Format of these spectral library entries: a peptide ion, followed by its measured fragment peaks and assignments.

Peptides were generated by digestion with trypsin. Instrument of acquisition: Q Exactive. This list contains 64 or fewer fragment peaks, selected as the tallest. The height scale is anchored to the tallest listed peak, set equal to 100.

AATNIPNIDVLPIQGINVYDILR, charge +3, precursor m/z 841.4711
175.12 20 y1
183.15 31 internal IP-28
200.14 7 internal NI-28
210.03 6
211.14 21 internal IP
212.10 17 internal PN
216.10 12 internal TN
228.13 8 internal NI
288.20 7 y2
299.17 7 internal IQG
325.19 16 internal NIP
339.20 27 internal PIQ
340.16 15 b4-18
358.17 16 b4
396.23 8
400.22 6 internal ATNI
401.29 19 y3
425.25 6
426.24 13 internal TNIP
440.22 43 internal PNID
443.26 20 a5
453.25 7 b5-18
454.23 17 b5-17
471.26 36 b5
495.26 7
511.29 8
516.31 13 y4
539.28 28 internal PNIDV
586.83 11 y10-18^2
613.37 6
624.38 9
635.34 5
652.37 32 y11^2
679.38 35 y5
700.90 27 y12^2
723.42 5
757.45 5 y13^2
776.43 6
777.43 7 b8-18
778.45 18 y6
795.44 8 b8
815.36 17
821.04 5
892.49 55 y7
903.46 5
910.46 10 b9
990.56 5
991.53 8 b10-18
992.52 8 b10-18 isotope
1005.58 15 y8
1009.53 21 b10
1045.57 5 y9-17
1047.59 6
1062.60 89 y9
1064.60 6
1105.59 6 b11-17
1122.62 16 b11
1173.64 16 y10-17
1190.66 45 y10
1303.74 11 y11
1383.76 9 y12-17
1400.80 100 y12
1513.87 14 y13
1514.90 8
Confidence: secure, 99%